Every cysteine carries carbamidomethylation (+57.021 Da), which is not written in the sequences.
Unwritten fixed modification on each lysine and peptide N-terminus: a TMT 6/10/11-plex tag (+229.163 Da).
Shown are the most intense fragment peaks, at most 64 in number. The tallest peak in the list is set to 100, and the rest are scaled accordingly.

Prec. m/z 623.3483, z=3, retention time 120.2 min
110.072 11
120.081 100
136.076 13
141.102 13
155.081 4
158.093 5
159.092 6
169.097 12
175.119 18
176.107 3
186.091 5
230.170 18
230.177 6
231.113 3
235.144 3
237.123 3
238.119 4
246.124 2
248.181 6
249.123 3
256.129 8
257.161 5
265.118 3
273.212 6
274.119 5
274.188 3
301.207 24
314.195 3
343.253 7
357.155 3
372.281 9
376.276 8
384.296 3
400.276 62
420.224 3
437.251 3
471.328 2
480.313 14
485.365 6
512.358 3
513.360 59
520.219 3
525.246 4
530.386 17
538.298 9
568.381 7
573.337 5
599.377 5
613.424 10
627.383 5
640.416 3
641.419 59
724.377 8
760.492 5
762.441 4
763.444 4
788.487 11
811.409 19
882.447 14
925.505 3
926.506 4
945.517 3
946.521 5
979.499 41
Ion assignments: 120.081 [Imm-F] | 136.076 [Imm-Y] | 141.102 [int. PA-CO] | 158.093 [y1-NH3+] | 159.092 [Imm-W] | 169.097 [int. PA] | 175.119 [y1+] | 230.170 [intact tag] | 231.113 [int. FT-H2O] | 237.123 [int. TY-CO] | 238.119 [int. PAS-H2O] | 246.124 [int. SW-CO] | 249.123 [int. FT] | 256.129 [int. PAS] | 257.161 [y2-NH3+] | 265.118 [int. TY] | 273.212 [a1+] | 274.119 [int. SW] | 274.188 [y2+] | 301.207 [b1+] | 372.281 [a2+] | 400.276 [b2+] | 420.224 [y3-NH3+] | 437.251 [y3+] | 485.365 [a3+] | 513.360 [b3+] | 538.298 [y4+] | 613.424 [a4+] | 641.419 [b4+] | 724.377 [y5+] | 760.492 [a5+] | 788.487 [b5+] | 811.409 [y6+] | 882.447 [y7+] | 979.499 [y8+]
Leading candidate: AVLQFTPASWTYVR
Probability: 0.99
Modifications: only the fixed ones
Molecular formula: C86[13C]4H135N20[15N]O22
Error: +1.9 ppm
Explained intensity: 79%
Cleavages seen: 13 of 13
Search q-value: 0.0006
Measured neutral mass: 1867.023 Da
Order taken from the database: none

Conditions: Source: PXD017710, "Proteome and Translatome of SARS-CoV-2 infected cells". The sample material stems from Homo sapiens. Methanol/chloroform precipitation, urea lysis, LysC/trypsin digestion, C18 SepPak desalting, TMT labelling, pooling, high-pH reversed-phase fractionation (8 fractions); Q Exactive HF. The sample: run type: fraction series; material: cells; fraction: 8. Cleavage enzyme: trypsin. Spectra from Q Exactive HF, fragmentation method HCD.